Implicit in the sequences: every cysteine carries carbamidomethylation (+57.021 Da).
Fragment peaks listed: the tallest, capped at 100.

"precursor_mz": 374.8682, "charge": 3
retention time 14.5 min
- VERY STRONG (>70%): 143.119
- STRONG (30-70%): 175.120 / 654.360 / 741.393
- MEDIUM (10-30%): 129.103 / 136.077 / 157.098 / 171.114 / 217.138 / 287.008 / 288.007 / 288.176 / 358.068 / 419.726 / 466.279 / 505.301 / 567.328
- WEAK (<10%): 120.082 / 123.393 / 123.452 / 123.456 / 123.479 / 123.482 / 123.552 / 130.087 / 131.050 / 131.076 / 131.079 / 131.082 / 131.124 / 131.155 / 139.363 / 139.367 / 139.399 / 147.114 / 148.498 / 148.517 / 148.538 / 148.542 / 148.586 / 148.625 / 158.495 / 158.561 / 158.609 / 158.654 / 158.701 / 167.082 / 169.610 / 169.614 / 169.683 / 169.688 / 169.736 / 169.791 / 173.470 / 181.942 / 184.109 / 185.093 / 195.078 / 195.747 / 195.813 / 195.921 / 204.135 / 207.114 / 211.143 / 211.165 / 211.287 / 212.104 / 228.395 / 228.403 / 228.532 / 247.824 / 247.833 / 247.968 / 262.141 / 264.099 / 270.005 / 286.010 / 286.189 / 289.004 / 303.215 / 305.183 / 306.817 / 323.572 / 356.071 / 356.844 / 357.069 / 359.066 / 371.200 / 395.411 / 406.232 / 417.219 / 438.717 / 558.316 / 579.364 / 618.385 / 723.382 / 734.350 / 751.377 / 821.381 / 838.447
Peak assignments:
175.12  y1 +R
303.22  y2 +K
466.28  y3 +Y
567.33  y4 +T
654.36  y5 +S
741.39  y6 +S
371.20  y6++
838.45  y7 +P
419.73  y7++
171.11  b2 +GL
286.19  y2-NH3
723.38  y6-H2O
143.12  a2
157.10  int. PS-CO
167.08  int. PS-H2O
184.11  int. NP-CO
185.09  int. PS
212.10  int. NP
136.08  Imm-Y
Assignment: GLNPSSTYKR (0.99)
Mods: none; Error: -0.1 ppm; Intensity explained: 46%; Cleavages seen: 8 of 9; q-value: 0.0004; Order not fixed by the main ion series: G1-L2

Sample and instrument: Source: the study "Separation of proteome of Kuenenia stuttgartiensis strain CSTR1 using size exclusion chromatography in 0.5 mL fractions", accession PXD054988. The analysed material came from Candidatus Kuenenia stuttgartensis. Sample details: run type: fraction series; strain: CSTR1; material: cell extract; extract: size exclusion fraction F18 (0.5 mL); fraction: F18. The proteins underwent trypsin digestion. Instrument: Orbitrap Fusion; fragmentation: HCD.